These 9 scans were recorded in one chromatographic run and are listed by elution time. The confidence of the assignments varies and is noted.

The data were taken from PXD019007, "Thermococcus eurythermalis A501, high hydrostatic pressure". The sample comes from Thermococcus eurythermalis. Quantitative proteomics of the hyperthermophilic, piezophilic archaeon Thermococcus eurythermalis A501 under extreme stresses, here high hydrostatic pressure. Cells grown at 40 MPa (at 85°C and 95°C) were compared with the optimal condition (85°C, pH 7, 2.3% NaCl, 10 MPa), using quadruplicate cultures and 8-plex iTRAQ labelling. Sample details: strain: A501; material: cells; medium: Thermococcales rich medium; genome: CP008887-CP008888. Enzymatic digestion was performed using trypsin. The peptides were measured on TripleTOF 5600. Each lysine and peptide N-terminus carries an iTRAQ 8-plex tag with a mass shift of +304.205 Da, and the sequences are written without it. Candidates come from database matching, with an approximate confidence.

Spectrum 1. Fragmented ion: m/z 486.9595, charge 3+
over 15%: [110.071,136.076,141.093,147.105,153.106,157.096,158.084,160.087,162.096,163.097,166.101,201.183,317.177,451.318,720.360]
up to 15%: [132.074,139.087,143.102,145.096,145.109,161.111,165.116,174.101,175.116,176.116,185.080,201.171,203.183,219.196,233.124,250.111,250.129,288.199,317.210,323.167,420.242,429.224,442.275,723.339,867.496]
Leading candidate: unassigned

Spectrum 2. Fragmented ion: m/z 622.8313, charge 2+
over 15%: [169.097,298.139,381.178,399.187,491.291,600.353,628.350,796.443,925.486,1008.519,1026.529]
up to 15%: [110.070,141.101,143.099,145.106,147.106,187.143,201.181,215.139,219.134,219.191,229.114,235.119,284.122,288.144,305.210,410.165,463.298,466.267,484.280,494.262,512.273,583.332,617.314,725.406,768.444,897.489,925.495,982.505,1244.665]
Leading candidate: no reliable match

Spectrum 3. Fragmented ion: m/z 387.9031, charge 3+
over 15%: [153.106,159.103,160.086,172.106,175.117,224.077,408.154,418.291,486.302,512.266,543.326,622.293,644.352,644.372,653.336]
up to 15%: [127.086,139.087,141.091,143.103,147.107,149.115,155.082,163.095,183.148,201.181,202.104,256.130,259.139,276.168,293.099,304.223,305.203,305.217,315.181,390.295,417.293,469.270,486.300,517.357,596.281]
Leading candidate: no peptide assigned

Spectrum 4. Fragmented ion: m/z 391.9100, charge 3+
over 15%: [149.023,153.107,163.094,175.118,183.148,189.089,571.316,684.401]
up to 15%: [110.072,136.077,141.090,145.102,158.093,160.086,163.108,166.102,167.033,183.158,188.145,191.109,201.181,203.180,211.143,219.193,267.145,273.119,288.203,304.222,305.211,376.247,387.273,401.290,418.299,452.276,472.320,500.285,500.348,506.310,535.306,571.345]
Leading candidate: unassigned

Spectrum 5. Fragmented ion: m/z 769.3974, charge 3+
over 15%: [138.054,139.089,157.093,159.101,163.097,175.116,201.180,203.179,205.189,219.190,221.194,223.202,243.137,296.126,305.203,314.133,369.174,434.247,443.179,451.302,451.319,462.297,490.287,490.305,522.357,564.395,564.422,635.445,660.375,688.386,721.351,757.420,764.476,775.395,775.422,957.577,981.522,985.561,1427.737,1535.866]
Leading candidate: ETGEIFDTTEEEVAK (confidence 55%)
Peak identities: b1 at 434.247, y1 at 451.319, y2 at 522.357, b6 at 981.522

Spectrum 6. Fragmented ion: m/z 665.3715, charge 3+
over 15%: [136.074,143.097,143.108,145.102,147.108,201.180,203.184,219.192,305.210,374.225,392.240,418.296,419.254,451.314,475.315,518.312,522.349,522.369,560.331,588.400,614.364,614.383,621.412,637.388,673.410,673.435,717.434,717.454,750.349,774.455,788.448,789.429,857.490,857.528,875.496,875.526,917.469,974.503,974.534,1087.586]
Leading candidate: no confident match

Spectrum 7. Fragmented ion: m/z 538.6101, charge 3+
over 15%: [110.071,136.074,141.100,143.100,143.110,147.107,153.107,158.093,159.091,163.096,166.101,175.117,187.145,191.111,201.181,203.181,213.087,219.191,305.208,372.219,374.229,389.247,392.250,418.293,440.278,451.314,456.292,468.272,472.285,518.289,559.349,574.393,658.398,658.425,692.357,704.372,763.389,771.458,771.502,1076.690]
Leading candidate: VANDFSDAMAIR (confidence 45%)
Peak identities: y1-NH3 at 158.093, y1 at 175.117, y7 at 763.389

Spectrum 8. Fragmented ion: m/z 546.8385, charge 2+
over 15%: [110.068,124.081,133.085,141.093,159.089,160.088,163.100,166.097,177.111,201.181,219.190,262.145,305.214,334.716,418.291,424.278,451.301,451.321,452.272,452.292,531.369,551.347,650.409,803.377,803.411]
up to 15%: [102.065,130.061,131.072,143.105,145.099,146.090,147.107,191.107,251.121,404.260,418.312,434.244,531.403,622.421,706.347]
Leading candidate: no reliable match

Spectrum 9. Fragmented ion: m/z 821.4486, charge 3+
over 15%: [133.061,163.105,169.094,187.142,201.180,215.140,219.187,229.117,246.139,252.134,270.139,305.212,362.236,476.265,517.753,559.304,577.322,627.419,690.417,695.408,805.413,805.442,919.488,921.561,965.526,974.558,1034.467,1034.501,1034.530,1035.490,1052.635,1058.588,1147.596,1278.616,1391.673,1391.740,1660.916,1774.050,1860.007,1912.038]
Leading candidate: unidentified